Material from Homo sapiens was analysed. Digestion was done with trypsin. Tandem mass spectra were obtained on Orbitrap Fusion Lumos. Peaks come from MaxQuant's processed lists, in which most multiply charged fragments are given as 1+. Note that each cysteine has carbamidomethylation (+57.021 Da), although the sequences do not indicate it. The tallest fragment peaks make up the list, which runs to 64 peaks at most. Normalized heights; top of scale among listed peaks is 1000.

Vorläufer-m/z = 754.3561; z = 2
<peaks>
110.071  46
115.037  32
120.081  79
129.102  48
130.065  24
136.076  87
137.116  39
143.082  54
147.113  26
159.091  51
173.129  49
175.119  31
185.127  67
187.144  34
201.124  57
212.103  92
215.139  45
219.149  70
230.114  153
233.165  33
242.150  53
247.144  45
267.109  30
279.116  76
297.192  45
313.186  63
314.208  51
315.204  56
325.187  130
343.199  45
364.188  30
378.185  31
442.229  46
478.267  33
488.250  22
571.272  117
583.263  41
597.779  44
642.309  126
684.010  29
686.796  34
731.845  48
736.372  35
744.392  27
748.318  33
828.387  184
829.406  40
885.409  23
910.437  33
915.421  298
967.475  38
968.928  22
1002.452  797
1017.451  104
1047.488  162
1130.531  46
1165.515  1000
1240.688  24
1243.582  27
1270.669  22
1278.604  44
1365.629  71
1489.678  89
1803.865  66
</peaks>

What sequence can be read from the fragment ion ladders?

Precursor at m/z 754.3561 and 2+, hence neutral mass 1506.698 Da.

y ladder as read from the C-terminus, with water plus a proton (19.018) as the base:
y1 185.127: +166.109 = R(+10.01)
y2 313.186: +128.059 = Q
y3 442.229: +129.043 = E
y4 571.272: +129.043 = E
y5 642.309: +71.037 = A
y6 828.387: +186.078 = W
y7 915.421: +87.034 = S
y8 1002.452: +87.031 = S
y9 1165.515: +163.063 = Y
y10 1278.604: +113.089 = L/I
y11 1365.629: +87.025 = S
MH+ exceeds the last y ion by 142.08, corresponding to possibly A + A

b series from the N-terminal end, starting value H+ (1.007):
b2 143.082: +142.075 = possibly A + A
b3 230.114: +87.032 = S
b4 343.199: +113.085 = L/I

Sequence with mass gaps: [gap 142.075]SLYSSWAEEQR[+10.0083]. I and L are not distinguished.

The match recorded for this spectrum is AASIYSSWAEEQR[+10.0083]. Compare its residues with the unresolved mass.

Gap 142.075 -> AA (142.074)
Its calculated mass is 1506.698 Da, and the precursor gives 1506.698.

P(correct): 99%
Interpreted peaks: 136.076 immonium Y | 143.082 b2 | 159.091 immonium W | 173.129 internal SI-CO | 185.127 y1 | 201.124 internal SI | 212.103 b3-H2O | 230.114 b3 | 313.186 y2 | 315.204 a4 | 325.187 b4-H2O | 343.199 b4 | 364.188 internal SIY | 442.229 y3 | 488.250 b5-H2O | 571.272 y4 | 583.263 y9++ | 642.309 y5 | 828.387 y6 | 915.421 y7 | 1002.452 y8 | 1165.515 y9 | 1278.604 y10 | 1365.629 y11